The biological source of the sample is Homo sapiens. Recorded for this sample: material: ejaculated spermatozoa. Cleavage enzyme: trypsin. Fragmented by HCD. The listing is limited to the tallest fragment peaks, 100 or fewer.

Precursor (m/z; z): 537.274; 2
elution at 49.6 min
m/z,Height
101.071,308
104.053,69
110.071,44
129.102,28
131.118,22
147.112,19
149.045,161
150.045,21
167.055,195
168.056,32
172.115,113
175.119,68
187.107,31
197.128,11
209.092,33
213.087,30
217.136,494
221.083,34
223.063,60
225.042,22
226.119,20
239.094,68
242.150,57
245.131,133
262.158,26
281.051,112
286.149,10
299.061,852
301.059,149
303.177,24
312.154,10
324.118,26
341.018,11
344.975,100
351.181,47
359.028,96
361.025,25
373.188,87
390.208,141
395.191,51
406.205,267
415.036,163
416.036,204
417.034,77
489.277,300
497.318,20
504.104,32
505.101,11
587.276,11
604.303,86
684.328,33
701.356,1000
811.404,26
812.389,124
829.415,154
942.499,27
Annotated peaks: 701.356 -> y6; 217.136 -> a2; 101.071 -> immonium Q; 489.277 -> y4; 406.205 -> y7-H2O++; 829.415 -> y7; 390.208 -> y3; 245.131 -> b2; 812.389 -> y7-NH3; 373.188 -> b3; 604.303 -> y5; 104.053 -> immonium M; 175.119 -> y1; 242.150 -> int(LQ); 351.181 -> y6++; 187.107 -> int(VS); 213.087 -> int(PD); 942.499 -> y8; 811.404 -> y7-H2O; 303.177 -> y2; 226.119 -> int(QP); 587.276 -> y5-NH3; 286.149 -> y2-NH3; 312.154 -> int(PDV)
Rank 1: MLQPDVSQR
Certainty: 99%
PTMs: none; Elemental formula: C44H76N14O15S; Matched intensity: 55%; Backbone bonds with an ion: 8 of 8; Organism: Homo sapiens; Order taken from the database: none